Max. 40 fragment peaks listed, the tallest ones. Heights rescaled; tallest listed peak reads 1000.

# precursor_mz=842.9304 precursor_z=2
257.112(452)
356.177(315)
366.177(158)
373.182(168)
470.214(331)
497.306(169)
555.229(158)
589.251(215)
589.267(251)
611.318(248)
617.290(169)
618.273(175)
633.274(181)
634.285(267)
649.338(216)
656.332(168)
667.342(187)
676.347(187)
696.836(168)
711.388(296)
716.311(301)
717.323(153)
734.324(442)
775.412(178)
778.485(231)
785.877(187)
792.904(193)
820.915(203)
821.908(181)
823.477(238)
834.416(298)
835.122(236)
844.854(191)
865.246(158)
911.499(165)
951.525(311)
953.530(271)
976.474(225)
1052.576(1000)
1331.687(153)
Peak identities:
611.318	y5
823.477	y7 +LV
951.525	y8 +Q
1052.576	y9 +T
257.112	b2 +(+26.02)-TE
356.177	b3 +V
470.214	b4 +N
633.274	b5 +Y
734.324	b6 +T
366.177	y3-NH3
656.332	y11-H2O^2
716.311	b6-H2O
834.416	prec-NH3^2
Call: (+26.02)-TEVNYTQLVDLHAR [0.40]
Neutral mass: 1683.846 Da

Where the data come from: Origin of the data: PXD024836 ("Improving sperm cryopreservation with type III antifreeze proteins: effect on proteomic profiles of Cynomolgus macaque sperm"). Sample details: organism: Macaca fascicularis; material: sperm. Cleavage enzyme: trypsin. The instrument was timsTOF Pro.